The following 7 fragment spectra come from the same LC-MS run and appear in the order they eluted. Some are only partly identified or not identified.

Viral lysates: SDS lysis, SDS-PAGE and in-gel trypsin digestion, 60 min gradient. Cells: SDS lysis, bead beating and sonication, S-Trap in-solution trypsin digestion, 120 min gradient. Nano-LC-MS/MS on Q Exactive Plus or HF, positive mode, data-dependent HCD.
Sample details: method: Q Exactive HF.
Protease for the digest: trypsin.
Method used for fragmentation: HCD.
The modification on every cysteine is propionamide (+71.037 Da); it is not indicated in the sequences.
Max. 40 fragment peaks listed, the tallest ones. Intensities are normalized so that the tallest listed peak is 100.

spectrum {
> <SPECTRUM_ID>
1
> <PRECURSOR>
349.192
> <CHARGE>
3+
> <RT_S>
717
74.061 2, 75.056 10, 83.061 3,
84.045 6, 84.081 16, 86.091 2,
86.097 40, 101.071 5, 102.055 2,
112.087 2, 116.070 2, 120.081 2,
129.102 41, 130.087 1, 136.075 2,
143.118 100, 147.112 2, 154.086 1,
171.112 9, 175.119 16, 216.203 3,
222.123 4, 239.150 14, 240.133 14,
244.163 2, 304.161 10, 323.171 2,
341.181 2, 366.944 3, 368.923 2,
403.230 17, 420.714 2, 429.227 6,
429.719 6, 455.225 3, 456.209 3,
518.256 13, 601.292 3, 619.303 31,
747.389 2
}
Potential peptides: {"GIQKTDVER": "high"}
Ion assignments: a2+ (143.118) | Imm-L/I (86.097) | y5+ (619.303) | y3+ (403.230) | Imm-K-NH3 (84.081) | y1+ (175.119) | y4+ (518.256) | y2+ (304.161) | b2+ (171.112) | y7-H2O++ (429.227) | Imm-E-H2O (84.045) | y7-NH3++ (429.719) | Imm-Q (101.071) | y5-H2O+ (601.292) | Imm-R-NH3 (112.087) | Imm-E (102.055) | Imm-T (74.061)

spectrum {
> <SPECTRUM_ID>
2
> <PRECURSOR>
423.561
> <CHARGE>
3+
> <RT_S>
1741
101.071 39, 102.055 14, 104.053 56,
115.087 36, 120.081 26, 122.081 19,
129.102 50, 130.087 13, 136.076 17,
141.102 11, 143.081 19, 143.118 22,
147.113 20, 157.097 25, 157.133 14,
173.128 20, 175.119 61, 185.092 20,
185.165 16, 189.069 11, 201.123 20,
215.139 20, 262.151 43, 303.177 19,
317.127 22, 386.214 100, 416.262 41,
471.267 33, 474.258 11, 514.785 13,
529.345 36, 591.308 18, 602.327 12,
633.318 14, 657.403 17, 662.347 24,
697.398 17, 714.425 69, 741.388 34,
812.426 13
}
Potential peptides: {"AAGLRAEVDPGGR": "very low"}
Ion assignments: y4+ (386.214) | y1+ (175.119) | b6-NH3++ (262.151) | a2+ (115.087) | b2+ (143.081) | Imm-E (102.055)

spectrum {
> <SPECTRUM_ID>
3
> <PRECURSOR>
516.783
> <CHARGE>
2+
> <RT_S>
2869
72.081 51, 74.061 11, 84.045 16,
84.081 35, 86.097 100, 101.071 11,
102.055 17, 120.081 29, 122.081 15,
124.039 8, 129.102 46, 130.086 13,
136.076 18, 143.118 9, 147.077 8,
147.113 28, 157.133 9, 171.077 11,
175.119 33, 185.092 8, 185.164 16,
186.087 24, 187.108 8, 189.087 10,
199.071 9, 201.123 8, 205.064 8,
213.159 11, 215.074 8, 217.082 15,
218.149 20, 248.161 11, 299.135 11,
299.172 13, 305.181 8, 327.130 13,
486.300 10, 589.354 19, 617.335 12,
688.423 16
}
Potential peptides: {"ESGAVDILTK": "fairly high"}
Ion assignments: Imm-L/I (86.097) | Imm-V (72.081) | y1-H2O+ (129.102) | Imm-K-NH3 (84.081) | y1+ (147.113) | y5+ (589.354) | a1+ (102.055) | Imm-E-H2O (84.045) | y6+ (688.423) | b2+ (217.082) | y1-NH3+ (130.086) | b4-H2O+ (327.130) | y2+ (248.161) | Imm-T (74.061) | a2+ (189.087) | b2-H2O+ (199.071)

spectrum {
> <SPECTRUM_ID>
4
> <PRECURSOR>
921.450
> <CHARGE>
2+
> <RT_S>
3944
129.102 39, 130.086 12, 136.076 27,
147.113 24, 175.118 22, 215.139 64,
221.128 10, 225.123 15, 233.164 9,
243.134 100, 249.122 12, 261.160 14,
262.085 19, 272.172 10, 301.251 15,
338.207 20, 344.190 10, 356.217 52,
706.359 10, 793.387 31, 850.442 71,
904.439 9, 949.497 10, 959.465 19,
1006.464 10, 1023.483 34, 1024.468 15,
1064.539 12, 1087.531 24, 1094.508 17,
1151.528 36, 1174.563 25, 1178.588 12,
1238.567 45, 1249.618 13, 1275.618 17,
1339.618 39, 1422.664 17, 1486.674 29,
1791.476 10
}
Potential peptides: {"EIIFTSGATESNNM(ox)AIK": "high"}
Ion assignments: b2+ (243.134) | a2+ (215.139) | b3+ (356.217) | y12+ (1238.567) | y13+ (1339.618) | y1-H2O+ (129.102) | y11+ (1151.528) | y9+ (1023.483) | y7+ (793.387) | y14+ (1486.674) | y12-CH4SO+ (1174.563) | y1+ (147.113) | y11-CH4SO+ (1087.531) | b3-H2O+ (338.207) | int NM(ox) (262.085) | y10+ (1094.508) | y13-CH4SO+ (1275.618) | b2-H2O+ (225.123) | int IF (261.160) | int FT (249.122) | y1-NH3+ (130.086) | int FT-CO (221.128) | y6+ (706.359) | y9-NH3+ (1006.464) | int IF-CO (233.164)

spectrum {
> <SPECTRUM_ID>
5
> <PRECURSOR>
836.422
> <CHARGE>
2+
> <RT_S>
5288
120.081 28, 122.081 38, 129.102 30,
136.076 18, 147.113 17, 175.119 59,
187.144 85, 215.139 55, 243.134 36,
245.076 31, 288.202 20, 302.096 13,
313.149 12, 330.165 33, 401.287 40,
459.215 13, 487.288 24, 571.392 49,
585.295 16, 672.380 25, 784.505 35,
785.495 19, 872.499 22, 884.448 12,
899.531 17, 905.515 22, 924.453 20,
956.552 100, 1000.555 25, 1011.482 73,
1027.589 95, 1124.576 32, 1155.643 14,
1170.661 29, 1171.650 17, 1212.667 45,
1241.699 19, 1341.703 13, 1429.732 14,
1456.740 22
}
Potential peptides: none found
Some peaks fit a peptide that may have been co-isolated: TLDEGQAGDNVGILIR/2 at m/z 835.94, with y1+ (175.119) | b2+ (215.139) | y2+ (288.202) | b3+ (330.165) | y3+ (401.287) | y5+ (571.392) | y7+ (784.505) | y8+ (899.531) | y9+ (956.552) | y10+ (1027.589) | y11+ (1155.643) | y12+ (1212.667) | y14+ (1456.740)

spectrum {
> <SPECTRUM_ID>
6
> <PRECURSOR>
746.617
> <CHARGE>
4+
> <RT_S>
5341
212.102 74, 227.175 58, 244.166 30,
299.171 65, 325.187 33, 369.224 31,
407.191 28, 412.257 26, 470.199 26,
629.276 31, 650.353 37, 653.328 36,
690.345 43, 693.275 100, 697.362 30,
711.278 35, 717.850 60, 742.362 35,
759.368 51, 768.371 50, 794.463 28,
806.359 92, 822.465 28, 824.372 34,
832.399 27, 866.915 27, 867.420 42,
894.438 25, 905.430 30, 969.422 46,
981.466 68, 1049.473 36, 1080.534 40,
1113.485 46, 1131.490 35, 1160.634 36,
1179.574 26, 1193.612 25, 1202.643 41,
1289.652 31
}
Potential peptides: unknown

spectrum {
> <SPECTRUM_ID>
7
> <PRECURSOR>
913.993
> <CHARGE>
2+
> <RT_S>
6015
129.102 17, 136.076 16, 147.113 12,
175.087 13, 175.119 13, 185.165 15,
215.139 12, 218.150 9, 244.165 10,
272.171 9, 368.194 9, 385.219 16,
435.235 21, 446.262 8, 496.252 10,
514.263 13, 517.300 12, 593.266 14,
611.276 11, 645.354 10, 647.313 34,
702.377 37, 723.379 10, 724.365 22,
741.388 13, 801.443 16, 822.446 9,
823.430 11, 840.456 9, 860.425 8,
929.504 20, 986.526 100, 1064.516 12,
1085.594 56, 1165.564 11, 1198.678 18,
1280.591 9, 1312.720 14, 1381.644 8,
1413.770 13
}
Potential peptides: {"TNLQRQVDNLQADLAK": "fairly high"}
Ion assignments: b6-NH3+ (724.365) | y1-H2O+ (129.102) | b6+ (741.388) | y1+ (147.113) | y5+ (517.300) | b7-NH3+ (823.430) | y6+ (645.354) | b6-H2O+ (723.379) | y2+ (218.150) | b7+ (840.456) | b7-H2O+ (822.446) | y4+ (446.262)